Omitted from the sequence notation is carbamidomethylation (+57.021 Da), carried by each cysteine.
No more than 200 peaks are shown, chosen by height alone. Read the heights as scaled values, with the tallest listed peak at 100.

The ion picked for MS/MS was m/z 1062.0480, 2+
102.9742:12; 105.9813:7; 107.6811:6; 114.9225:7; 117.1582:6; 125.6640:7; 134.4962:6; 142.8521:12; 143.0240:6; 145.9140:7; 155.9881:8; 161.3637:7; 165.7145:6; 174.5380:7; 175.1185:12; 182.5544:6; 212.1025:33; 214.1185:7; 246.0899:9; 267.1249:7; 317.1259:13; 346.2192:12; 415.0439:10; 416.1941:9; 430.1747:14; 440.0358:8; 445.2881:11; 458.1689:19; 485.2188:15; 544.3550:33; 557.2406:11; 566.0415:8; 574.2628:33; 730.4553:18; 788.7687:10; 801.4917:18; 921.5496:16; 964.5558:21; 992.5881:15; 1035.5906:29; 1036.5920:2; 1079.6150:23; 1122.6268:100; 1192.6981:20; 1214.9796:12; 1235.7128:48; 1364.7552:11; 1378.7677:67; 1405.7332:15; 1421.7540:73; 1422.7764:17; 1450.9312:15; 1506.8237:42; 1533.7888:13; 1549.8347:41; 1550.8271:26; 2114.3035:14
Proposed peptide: ASAMNVQGELSAYASVVVK[Carbamyl]R
Certainty: 90%
Mods: carbamylation on K19 | Bonds covered: 12 of 19 | Protein match: Myomesin-1 (Myom1, Q62234) | Stretches of unproven order: A1-V6, Q7-G8, S15-V16
Assignments:
y1 175.1185
b3-H2O 212.1025
int(NV) 214.1185
int(MN) 246.0899
int(AMN) 317.1259
y2 346.2192
int(AMNV) 416.1941
y3 445.2881
b5-NH3 458.1689
y4 544.3550
b6-NH3 557.2406
b6 574.2628
y6 730.4553
y7 801.4917
y8 964.5558
y9 1035.5906
y9+i 1036.5920
y10 1122.6268
y11 1235.7128
y12 1364.7552
y14 1549.8347
y14+i 1550.8271

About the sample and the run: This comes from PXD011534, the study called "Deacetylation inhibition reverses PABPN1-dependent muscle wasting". Origin (species): Mus musculus. The sample: genotype: PABPN1 knockdown (shRNA); extract: acetyl-lysine peptide enrichment. The digestion used trypsin. The mass spectrometer used for acquisition was Q Exactive.